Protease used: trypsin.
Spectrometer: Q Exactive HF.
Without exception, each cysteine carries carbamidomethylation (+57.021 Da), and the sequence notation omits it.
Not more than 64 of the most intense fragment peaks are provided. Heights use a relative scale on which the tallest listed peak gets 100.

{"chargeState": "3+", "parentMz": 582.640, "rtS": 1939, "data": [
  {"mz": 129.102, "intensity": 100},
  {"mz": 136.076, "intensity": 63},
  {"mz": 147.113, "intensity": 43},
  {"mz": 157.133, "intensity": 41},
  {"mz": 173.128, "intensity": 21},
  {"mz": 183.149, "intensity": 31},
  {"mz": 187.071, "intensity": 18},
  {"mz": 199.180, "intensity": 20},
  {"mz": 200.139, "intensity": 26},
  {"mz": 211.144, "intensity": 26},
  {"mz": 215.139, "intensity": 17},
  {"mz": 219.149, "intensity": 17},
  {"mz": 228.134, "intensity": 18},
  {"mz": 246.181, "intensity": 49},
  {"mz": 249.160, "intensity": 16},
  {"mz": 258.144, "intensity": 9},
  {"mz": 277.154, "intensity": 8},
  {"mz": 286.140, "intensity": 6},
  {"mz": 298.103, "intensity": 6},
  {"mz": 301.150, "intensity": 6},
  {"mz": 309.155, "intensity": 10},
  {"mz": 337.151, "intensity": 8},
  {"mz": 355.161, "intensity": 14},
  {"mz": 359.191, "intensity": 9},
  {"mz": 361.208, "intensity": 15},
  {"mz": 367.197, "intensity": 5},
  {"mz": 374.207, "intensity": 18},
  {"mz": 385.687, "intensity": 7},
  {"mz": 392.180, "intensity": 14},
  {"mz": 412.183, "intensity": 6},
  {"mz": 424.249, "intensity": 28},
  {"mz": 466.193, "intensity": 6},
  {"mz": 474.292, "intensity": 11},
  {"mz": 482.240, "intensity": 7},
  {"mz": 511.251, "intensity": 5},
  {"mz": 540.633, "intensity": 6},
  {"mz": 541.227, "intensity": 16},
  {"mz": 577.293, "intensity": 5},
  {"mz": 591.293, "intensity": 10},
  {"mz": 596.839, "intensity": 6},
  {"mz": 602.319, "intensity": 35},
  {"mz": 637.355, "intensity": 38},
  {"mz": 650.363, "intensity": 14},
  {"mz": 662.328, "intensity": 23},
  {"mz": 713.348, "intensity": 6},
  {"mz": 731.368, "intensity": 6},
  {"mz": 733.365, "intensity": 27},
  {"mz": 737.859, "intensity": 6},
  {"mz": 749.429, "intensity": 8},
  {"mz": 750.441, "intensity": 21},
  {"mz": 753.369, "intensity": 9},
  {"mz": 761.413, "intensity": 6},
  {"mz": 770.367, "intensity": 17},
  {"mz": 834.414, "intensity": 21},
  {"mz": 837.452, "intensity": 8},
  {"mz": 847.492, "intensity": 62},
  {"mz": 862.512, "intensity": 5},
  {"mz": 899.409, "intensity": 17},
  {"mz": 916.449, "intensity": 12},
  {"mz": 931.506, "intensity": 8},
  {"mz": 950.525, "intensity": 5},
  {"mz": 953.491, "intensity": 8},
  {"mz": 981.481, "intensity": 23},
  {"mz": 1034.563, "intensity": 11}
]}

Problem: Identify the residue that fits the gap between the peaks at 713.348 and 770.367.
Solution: The residue mass of glycine (G) is 57.021, which matches the gap of 57.019.

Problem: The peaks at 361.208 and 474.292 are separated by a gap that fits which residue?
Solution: Gap: 113.084 | Match: leucine or isoleucine (L/I) | Residue mass: 113.084

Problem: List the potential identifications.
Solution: TKEPGAEGEPLYLDVK
How sure: very high

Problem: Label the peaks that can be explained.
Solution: 147.113 [y1], 246.181 [y2], 361.208 [y3], 474.292 [y4], 637.355 [y5], 750.441 [y6], 847.492 [y7], 424.249 [y7²⁺], 359.191 [b3], 713.348 [b7], 770.367 [b8], 385.687 [b8²⁺], 899.409 [b9], 129.102 [y1-H2O], 355.161 [internal EPGA], 374.207 [internal PLY], 392.180 [internal YLD], 412.183 [internal PGAEG], 541.227 [internal PGAEGE], 602.319 [internal PLYLD], 136.076 [Imm-Y]

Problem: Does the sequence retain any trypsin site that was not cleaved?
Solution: Cleavage did not occur after K2; the total is 1.

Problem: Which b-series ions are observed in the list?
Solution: b3, b7, b8 and b9.

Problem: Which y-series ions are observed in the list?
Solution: y1, y2, y3, y4, y5, y6 and y7.

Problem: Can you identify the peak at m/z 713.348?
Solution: It is b7 at m/z 713.348: the first 7 residues (TKEPGAE), charge 1+.